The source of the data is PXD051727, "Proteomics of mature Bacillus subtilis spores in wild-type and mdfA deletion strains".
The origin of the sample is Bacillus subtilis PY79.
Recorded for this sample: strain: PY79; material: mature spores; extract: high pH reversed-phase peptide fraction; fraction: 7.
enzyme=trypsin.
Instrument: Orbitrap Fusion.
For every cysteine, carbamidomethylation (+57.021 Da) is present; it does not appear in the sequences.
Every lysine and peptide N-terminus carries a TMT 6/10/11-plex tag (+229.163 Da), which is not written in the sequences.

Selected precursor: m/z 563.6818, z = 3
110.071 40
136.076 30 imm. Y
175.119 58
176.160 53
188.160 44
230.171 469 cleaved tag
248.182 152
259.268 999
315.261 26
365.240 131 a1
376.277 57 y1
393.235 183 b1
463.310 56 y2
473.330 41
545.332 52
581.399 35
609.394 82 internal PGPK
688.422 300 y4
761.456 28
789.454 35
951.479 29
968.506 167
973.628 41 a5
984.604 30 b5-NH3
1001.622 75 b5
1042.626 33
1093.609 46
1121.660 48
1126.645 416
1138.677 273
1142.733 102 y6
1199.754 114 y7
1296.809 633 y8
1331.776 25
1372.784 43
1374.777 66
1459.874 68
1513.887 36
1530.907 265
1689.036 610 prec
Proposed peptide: YPGPKPQSK
How sure: 99%
Competing matches: -
Mods: only the fixed ones | Molecular formula: C70[13C]12H132N15[15N]3O19 | Mass error: +0.4 ppm | Intensity explained: 49% | Bond coverage: 6 of 8 | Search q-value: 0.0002 | From protein: Cyclic-di-AMP phosphodiesterase PgpH (pgpH, P46344) | Protein positions: 621-629 | Taxon: Bacillus subtilis | Precursor neutral mass: 1688.024 Da | Stretches of unproven order: P4-K5, P6-Q7